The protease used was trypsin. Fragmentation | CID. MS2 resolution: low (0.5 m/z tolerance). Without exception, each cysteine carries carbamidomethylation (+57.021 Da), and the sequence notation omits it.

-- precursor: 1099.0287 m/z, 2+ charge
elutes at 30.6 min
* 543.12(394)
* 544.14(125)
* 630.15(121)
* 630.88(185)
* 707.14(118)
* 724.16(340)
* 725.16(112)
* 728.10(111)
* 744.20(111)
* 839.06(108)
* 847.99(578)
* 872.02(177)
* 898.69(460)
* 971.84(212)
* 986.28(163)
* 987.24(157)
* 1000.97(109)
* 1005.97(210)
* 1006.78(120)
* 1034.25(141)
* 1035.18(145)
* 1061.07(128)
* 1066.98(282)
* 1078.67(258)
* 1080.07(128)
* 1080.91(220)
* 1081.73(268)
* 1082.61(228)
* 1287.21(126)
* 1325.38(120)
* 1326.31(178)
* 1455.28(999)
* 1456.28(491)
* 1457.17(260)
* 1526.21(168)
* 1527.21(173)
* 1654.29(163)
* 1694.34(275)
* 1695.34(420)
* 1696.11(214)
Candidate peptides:
  SVGSATPAAPASVDNQNSPPSSR [99%]
Modified residues: none; Chemical formula: C89H145N29O36; Calculated monoisotopic mass: 2196.0407 Da; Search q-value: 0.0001; Observed mass: 2196.043 Da
Fragment ions:
543.12  y(5)
544.14  y(5) M+1
630.15  y(6)
724.16  b(9)-H2O
725.16  b(9)-H2O M+1
728.10  y(14) 2+
744.20  y(7)
839.06  b(10)
847.99  y(17) 2+
872.02  y(8)
898.69  y(18) 2+
986.28  y(9)
1005.97  y(21) 2+
1287.21  y(12)
1325.38  b(15)
1455.28  y(14)
1456.28  y(14) M+1
1654.29  b(18)
1694.34  y(17)